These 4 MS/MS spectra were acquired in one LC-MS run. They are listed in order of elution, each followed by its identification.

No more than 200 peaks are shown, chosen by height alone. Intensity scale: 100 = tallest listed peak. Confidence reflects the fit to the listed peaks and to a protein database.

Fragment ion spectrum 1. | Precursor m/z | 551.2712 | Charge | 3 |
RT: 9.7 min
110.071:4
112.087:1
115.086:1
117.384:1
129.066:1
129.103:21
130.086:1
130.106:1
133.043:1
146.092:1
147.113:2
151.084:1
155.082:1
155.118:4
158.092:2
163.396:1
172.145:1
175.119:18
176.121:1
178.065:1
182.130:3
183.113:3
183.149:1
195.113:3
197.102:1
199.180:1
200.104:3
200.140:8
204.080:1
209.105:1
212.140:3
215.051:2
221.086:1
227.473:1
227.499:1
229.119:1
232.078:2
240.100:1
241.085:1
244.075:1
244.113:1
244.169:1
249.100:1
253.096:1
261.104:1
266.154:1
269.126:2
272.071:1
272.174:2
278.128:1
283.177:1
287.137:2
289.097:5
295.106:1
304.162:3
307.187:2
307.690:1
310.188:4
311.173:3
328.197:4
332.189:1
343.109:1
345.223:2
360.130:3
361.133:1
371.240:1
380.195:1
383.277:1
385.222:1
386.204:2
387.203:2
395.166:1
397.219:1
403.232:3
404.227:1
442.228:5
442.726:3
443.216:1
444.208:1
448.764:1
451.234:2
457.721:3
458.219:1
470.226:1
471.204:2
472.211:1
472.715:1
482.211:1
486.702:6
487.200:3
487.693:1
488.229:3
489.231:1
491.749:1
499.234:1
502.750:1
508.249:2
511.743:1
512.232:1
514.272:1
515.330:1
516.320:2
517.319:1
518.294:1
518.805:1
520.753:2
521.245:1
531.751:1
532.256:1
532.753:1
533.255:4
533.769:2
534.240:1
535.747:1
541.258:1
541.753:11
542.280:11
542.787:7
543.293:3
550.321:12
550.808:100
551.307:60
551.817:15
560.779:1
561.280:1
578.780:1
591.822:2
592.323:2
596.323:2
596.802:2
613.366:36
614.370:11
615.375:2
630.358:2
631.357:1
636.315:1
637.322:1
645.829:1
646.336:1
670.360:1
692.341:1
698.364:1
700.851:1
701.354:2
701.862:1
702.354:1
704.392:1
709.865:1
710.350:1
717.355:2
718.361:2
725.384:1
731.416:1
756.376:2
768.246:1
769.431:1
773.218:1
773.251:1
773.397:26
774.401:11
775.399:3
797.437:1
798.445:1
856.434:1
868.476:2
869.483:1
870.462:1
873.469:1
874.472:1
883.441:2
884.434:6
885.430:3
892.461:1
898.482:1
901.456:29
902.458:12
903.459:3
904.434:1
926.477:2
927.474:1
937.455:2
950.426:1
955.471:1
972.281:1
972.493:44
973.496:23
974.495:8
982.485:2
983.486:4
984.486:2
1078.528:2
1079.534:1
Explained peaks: [(175.119, "y(1)"), (110.071, "H immonium"), (983.486, "y(8)"), (360.130, "b(3)"), (630.358, "y(5)"), (701.354, "y(12)-NH3^2"), (232.078, "b(2)"), (868.476, "y(7)"), (158.092, "y(1)-NH3"), (984.486, "y(8) 13C"), (561.280, "y(9)^2 13C"), (515.330, "y(4)"), (731.416, "y(6)"), (645.829, "y(11)^2"), (869.483, "y(7) 13C"), (112.087, "R-NH3 immonium"), (343.109, "b(3)-NH3"), (646.336, "y(11)^2 13C"), (560.779, "y(9)^2"), (637.322, "y(11)-NH3^2"), (512.232, "b(5)-H2O"), (709.865, "y(12)^2"), (631.357, "y(5) 13C"), (700.851, "y(12)-H2O^2"), (133.043, "C(cam) immonium"), (176.121, "y(1) 13C"), (204.080, "a(2)"), (361.133, "b(3) 13C")]
Leading candidate: AC(+57.02)QVAHDHTDQVIR at M+2, 90%

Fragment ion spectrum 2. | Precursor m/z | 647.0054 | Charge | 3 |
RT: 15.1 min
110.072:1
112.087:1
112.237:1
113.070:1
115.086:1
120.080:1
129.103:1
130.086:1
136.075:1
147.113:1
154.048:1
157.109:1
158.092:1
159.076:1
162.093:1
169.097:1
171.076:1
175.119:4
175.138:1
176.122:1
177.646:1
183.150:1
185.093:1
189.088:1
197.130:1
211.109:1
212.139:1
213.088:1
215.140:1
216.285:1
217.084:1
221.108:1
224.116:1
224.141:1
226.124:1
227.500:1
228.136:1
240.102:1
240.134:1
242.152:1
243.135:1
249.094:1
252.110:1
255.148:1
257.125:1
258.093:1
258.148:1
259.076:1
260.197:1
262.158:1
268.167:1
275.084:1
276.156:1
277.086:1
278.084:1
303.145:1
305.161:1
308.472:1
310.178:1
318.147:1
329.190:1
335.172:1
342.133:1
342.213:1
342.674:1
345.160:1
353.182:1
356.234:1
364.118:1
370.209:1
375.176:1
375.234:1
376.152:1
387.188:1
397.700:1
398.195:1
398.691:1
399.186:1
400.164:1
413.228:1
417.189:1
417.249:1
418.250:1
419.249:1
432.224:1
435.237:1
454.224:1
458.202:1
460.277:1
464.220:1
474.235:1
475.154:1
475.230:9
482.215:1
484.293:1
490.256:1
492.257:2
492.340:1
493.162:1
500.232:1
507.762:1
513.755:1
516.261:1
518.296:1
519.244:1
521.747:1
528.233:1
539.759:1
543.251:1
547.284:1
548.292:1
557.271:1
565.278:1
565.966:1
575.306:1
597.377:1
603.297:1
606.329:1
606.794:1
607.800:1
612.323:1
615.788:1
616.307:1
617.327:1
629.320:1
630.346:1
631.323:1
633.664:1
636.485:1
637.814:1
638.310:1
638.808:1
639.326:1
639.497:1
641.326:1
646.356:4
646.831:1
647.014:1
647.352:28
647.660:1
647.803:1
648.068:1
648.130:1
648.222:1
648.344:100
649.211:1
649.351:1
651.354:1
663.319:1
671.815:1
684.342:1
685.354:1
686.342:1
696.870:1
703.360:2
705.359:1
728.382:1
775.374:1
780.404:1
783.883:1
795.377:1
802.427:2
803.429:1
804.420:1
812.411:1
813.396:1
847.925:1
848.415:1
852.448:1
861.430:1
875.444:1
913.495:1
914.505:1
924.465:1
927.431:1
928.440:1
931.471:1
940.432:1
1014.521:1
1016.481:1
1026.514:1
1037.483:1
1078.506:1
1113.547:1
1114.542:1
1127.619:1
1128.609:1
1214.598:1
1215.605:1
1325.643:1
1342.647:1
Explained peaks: [(175.119, "y(1)"), (547.284, "y(5)"), (110.072, "H immonium"), (684.342, "y(6)"), (927.431, "y(8)"), (375.234, "y(3)"), (342.674, "y(6)^2"), (1214.598, "y(11)"), (812.411, "y(7)"), (398.195, "y(7)-NH3^2"), (1113.547, "y(10)"), (370.209, "int(QQL)"), (847.925, "y(15)-NH3^2"), (158.092, "y(1)-NH3"), (928.440, "y(8) 13C"), (397.700, "y(7)-H2O^2"), (513.755, "y(9)^2"), (548.292, "y(5) 13C"), (795.377, "y(7)-NH3"), (557.271, "y(10)^2"), (464.220, "y(8)^2"), (176.122, "y(1) 13C"), (607.800, "y(11)^2"), (1215.605, "y(11) 13C"), (597.377, "b(5)"), (1127.619, "b(10)"), (663.319, "y(12)-NH3^2"), (783.883, "y(14)-NH3^2"), (112.087, "R-NH3 immonium"), (490.256, "y(4)"), (641.326, "p-NH3^3"), (1114.542, "y(10) 13C"), (157.109, "y(1)-H2O"), (1026.514, "y(9)"), (484.293, "b(4)"), (1342.647, "y(12)"), (671.815, "y(12)^2"), (356.234, "b(3)"), (696.870, "b(12)^2")]
Leading candidate: KVQQLQTSVDQHGDSLR, 99%

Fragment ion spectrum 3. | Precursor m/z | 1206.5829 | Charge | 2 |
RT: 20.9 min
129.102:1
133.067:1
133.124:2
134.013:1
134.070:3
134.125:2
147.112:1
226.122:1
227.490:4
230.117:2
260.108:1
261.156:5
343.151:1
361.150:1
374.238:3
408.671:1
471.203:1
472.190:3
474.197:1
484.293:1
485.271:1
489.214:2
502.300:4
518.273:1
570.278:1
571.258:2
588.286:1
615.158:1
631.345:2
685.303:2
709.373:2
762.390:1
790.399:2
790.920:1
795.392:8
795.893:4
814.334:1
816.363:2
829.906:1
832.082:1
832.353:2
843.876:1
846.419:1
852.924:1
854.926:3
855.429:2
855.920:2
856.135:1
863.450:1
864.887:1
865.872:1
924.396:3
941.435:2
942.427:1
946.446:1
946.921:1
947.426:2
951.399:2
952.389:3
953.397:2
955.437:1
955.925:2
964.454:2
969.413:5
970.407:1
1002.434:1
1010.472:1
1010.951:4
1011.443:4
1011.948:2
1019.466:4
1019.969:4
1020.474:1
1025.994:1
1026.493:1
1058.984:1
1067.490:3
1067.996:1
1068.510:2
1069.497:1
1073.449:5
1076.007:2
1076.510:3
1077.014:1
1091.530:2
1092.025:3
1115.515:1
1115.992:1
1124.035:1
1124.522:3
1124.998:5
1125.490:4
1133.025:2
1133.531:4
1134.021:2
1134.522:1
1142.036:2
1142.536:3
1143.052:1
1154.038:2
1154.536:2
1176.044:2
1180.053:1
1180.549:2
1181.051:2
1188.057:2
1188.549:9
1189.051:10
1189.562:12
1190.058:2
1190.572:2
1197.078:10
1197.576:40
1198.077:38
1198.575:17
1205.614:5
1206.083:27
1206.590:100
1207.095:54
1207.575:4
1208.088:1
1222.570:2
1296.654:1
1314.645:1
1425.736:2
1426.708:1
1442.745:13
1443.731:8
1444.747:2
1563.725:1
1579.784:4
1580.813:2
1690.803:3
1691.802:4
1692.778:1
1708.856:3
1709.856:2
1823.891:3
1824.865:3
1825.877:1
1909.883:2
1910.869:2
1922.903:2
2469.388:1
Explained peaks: [(1206.590, "p^2 13C"), (1207.095, "p^2 13C2"), (1197.576, "p-NH3^2"), (1198.077, "p-NH3^2 13C"), (1206.083, "p^2"), (1198.575, "p-NH3^2 13C2"), (1442.745, "y(12)"), (1197.078, "p-H2O^2"), (261.156, "y(2)"), (969.413, "b(8)"), (1133.531, "y(19)-NH3^2"), (1019.466, "b(17)^2"), (1579.784, "y(13)"), (1691.802, "y(14)-NH3"), (1019.969, "b(17)^2 13C"), (502.300, "y(4)"), (1010.951, "b(17)-NH3^2"), (854.926, "y(14)^2"), (1092.025, "y(18)^2 13C"), (1708.856, "y(14)"), (1142.536, "y(19)^2 13C"), (1124.522, "b(19)-NH3^2"), (1067.490, "b(18)-NH3^2"), (952.389, "b(8)-NH3"), (472.190, "b(4)-NH3"), (374.238, "y(3)"), (1823.891, "y(15)"), (1076.510, "b(18)^2 13C"), (1690.803, "y(14)-H2O"), (1133.025, "b(19)^2"), (1222.570, "b(10)"), (489.214, "b(4)"), (230.117, "b(2)"), (1091.530, "y(18)^2"), (1425.736, "y(12)-NH3"), (855.429, "y(14)^2 13C"), (947.426, "b(16)-NH3^2 13C"), (1076.007, "b(18)^2"), (685.303, "b(6)-H2O"), (1922.903, "y(16)"), (1709.856, "y(14) 13C"), (1142.036, "y(19)^2"), (571.258, "b(5)-NH3"), (631.345, "y(5)"), (953.397, "b(8)-NH3 13C"), (832.353, "b(7)"), (790.399, "y(13)^2"), (951.399, "b(8)-H2O"), (1909.883, "b(16)"), (1010.472, "b(17)-H2O^2"), (471.203, "b(4)-H2O"), (762.390, "y(6)"), (1067.996, "b(18)-NH3^2 13C"), (955.437, "b(16)^2"), (1020.474, "b(17)^2 13C2"), (1026.493, "y(17)^2 13C"), (260.108, "int(MQ)"), (946.921, "b(16)-NH3^2"), (1025.994, "y(17)^2"), (946.446, "b(16)-H2O^2"), (814.334, "b(7)-H2O"), (1077.014, "b(18)^2 13C2"), (484.293, "y(4)-H2O"), (361.150, "b(3)"), (588.286, "b(5)"), (1124.035, "b(19)-H2O^2"), (343.151, "b(3)-H2O"), (570.278, "b(5)-H2O"), (485.271, "y(4)-NH3"), (846.419, "y(7)-NH3"), (129.102, "y(1)-H2O"), (147.112, "y(1)")]
Leading candidate: QTMQVDEHPRPQTTMEQLNK at M+1, 99%

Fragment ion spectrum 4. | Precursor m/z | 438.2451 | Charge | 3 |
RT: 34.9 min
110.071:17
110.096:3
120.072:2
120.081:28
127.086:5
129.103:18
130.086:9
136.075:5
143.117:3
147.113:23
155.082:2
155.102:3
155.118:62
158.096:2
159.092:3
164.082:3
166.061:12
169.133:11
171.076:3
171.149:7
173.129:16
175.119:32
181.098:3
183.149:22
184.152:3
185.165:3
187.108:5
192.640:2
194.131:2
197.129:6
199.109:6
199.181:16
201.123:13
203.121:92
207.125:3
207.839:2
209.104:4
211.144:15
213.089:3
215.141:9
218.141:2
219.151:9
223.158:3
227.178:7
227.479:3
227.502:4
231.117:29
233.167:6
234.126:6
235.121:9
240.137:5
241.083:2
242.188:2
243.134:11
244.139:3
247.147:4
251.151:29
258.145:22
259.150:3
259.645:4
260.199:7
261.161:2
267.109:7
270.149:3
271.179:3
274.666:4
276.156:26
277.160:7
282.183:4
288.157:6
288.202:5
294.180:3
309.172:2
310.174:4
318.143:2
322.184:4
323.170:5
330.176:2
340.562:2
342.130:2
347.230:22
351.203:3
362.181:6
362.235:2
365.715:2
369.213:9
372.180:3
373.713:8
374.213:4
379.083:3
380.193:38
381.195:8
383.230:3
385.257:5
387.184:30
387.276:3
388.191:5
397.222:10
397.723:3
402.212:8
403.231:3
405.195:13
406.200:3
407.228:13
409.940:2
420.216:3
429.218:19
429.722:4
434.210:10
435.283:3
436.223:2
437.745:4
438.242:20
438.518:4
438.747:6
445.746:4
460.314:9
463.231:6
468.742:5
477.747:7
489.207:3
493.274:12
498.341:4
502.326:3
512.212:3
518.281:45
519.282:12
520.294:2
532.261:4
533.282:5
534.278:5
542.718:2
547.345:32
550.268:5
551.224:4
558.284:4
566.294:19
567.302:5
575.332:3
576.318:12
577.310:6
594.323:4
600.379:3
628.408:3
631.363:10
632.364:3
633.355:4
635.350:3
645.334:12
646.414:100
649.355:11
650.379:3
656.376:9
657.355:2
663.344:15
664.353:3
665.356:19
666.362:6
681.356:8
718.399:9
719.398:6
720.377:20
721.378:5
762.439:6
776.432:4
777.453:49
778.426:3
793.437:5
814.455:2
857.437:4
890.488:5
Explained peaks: [(518.281, "y(4)"), (380.193, "b(3)"), (387.184, "y(3)-H2O"), (251.151, "b(2)"), (276.156, "y(2)"), (147.113, "y(1)"), (258.145, "y(2)-H2O"), (129.103, "y(1)-H2O"), (110.071, "H immonium"), (663.344, "b(6)-H2O"), (405.195, "y(3)"), (519.282, "y(4) 13C"), (493.274, "b(4)"), (576.318, "b(5)-H2O"), (631.363, "y(5)"), (130.086, "y(1)-NH3"), (718.399, "y(6)"), (681.356, "b(6)"), (381.195, "b(3) 13C"), (277.160, "y(2) 13C"), (362.181, "b(3)-H2O"), (719.398, "y(6) 13C"), (388.191, "y(3)-H2O 13C"), (259.645, "y(4)^2"), (776.432, "b(7)-H2O"), (594.323, "b(5)"), (632.364, "y(5) 13C"), (259.150, "y(2)-H2O 13C"), (223.158, "a(2)"), (406.200, "y(3) 13C"), (664.353, "b(6)-H2O 13C")]
Leading candidate: IHELTSLLEEK at M+1, 99%

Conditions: The sample comes from Bos taurus. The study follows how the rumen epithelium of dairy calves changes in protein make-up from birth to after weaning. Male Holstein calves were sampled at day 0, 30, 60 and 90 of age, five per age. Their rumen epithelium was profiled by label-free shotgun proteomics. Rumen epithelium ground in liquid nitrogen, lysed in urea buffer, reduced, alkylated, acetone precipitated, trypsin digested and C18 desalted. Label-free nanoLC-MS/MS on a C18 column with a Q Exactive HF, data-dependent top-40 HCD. Enzyme: trypsin. Spectra from Q Exactive HF, fragmentation method HCD.